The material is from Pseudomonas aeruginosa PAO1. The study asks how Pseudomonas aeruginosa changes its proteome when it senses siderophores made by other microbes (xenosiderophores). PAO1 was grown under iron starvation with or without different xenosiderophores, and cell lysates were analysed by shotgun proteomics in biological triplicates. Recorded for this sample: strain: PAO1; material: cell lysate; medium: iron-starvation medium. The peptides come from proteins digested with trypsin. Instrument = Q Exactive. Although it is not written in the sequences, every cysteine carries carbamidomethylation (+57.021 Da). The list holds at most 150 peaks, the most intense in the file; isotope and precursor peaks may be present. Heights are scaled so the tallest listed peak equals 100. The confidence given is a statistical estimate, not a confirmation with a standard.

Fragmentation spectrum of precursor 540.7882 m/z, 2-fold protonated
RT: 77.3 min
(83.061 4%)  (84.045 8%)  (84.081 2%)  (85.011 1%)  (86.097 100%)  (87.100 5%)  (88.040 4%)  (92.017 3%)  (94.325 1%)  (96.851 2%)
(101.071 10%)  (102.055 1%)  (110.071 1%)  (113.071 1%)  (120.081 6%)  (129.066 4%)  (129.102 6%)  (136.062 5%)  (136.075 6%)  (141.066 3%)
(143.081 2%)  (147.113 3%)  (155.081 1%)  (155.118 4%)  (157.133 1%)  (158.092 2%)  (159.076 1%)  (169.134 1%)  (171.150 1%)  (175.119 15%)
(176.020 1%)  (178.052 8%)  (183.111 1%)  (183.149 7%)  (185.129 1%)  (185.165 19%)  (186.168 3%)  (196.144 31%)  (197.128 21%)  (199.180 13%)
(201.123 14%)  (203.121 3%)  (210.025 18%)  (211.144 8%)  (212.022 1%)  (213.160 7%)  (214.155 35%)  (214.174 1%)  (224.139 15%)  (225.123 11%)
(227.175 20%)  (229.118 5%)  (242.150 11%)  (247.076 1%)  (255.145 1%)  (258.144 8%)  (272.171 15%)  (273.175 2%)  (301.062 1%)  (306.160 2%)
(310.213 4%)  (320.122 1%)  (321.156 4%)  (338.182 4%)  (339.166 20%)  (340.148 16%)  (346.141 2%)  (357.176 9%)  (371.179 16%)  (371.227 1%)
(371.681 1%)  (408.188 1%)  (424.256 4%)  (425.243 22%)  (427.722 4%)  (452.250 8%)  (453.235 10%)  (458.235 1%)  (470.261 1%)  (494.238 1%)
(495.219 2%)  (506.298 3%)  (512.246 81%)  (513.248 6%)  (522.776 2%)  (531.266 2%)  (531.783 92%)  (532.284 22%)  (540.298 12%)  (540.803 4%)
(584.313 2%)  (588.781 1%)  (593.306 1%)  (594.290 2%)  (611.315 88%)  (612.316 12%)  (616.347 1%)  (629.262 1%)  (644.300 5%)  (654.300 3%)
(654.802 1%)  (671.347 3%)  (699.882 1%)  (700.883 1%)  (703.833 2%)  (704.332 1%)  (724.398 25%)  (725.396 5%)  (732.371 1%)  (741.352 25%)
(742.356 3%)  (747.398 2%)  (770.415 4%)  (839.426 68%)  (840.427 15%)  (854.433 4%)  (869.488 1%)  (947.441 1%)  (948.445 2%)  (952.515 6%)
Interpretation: QLDIVSSYR [secure]
Modified residues: none | Chemical formula: C47H77N13O16 | Theoretical neutral mass: 1079.5611 Da | Observed mass: 1079.562 Da
Identified fragments: 175.119 y1, 338.182 y2, 512.246 y4, 611.315 y5, 306.160 y5²⁺, 724.398 y6, 839.426 y7, 952.515 y8, 242.150 b2, 357.176 b3, 470.261 b4, 158.092 y1-NH3, 321.156 y2-NH3, 408.188 y3-NH3, 494.238 y4-H2O, 495.219 y4-NH3, 593.306 y5-H2O, 594.290 y5-NH3, 224.139 b2-H2O, 225.123 b2-NH3, 339.166 b3-H2O, 340.148 b3-NH3, 452.250 b4-H2O, 453.235 b4-NH3, 101.071 a1, 214.155 a2, 531.783 precursor-H2O²⁺, 185.165 internal IV-CO, 201.123 internal LD-CO, 213.160 internal IV, 229.118 internal LD, 84.045 imm(Q-NH3), 86.097 imm(L/I), 88.040 imm(D), 136.075 imm(Y), 87.100 imm(L/I) 13C, 186.168 internal IV-CO 13C, 513.248 y4 13C, 532.284 precursor-H2O²⁺ 13C, 612.316 y5 13C, 725.396 y6 13C, 840.427 y7 13C
Likely co-fragmented peptide: LLLPGEGEPR (2+, m/z 540.81): 227.175 b2, 272.171 y2, 458.235 y4, 644.300 y6, 741.352 y7, 854.433 y8